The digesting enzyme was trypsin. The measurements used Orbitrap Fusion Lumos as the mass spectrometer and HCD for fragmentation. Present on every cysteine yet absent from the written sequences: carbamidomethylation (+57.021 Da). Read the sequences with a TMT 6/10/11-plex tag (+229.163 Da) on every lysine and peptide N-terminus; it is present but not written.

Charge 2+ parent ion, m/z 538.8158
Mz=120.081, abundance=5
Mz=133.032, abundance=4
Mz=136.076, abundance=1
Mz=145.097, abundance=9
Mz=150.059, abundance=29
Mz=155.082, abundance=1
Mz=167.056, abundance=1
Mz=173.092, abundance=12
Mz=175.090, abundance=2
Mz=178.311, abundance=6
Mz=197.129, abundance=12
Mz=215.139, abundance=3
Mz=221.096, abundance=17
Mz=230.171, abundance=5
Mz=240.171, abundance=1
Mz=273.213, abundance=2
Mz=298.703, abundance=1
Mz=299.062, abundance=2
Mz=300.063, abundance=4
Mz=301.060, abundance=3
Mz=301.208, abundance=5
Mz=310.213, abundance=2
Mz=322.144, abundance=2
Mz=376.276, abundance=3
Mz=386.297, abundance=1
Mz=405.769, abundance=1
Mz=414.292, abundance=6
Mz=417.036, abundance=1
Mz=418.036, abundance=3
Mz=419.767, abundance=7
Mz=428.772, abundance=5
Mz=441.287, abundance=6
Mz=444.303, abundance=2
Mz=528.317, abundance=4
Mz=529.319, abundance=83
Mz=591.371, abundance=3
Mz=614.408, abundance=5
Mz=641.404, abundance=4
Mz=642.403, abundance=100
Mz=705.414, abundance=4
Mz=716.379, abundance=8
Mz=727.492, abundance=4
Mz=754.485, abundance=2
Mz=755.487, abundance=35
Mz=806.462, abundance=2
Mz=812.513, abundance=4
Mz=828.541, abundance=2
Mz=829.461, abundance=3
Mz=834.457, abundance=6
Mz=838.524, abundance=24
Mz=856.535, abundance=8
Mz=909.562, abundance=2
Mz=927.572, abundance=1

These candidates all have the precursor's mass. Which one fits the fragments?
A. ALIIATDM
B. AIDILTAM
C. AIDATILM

AIDILTAM (B).

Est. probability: 0.99
Peak assignments: {"y1": 150.059, "y2": 221.096, "y3": 322.144, "b1": 301.208, "b2": 414.292, "b3": 529.319, "b4": 642.403, "b5": 755.487, "b6": 856.535, "b7": 927.572, "b6-H2O": 838.524, "b7-H2O": 909.562, "a1": 273.213, "a2": 386.297, "a4": 614.408, "a5": 727.492, "a6": 828.541, "int. TA-CO": 145.097, "int. TA-H2O": 155.082, "int. TA": 173.092, "int. LT-H2O": 197.129, "int. LT": 215.139, "cleaved tag": 230.171}